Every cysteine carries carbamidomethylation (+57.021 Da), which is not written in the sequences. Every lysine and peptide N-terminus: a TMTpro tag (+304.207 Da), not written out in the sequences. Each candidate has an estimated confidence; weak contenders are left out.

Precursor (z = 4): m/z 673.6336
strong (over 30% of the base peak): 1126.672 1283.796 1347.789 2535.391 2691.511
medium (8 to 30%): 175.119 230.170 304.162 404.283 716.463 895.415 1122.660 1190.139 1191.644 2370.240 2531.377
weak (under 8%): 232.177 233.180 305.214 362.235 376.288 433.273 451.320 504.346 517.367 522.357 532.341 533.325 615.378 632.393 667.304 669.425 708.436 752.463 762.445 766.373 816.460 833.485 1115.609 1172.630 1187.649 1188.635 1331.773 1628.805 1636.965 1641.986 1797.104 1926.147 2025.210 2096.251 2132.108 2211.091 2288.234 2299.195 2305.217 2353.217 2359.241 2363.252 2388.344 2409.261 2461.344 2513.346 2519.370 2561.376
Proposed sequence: VLNKGEKDEVAYEER
Assignment confidence: near certain
PTMs: only the fixed ones
Error: -0.3 ppm
Intensity explained: 21%
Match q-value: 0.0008
Protein match: Heme-binding protein 1 (HEBP1, A0A9F2KVR3)
Location: 20-34
Stretches of unproven order: N3-K4, G5-D8, Y12-E13
Labelled peaks: y1 (175.119), y2 (304.162), whole tag (305.214), a1 (376.288), b1 (404.283), b2 (517.367), y5 (667.304), y6 (766.373), y7 (895.415), y11 (1628.805), b8 (1797.104), b9 (1926.147), b10 (2025.210), b11 (2096.251), y14 (2288.234), b13 (2388.344), p (2691.511)

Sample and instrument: Species of origin: Python bivittatus. Sample conditions: material: heart ventricle tissue; mixed: pooled feeding timepoints (TMT multiplex). The digestion used trypsin. For these measurements the instrument was Q Exactive HF-X. The software merged each recognised isotope cluster into one peak at charge 1.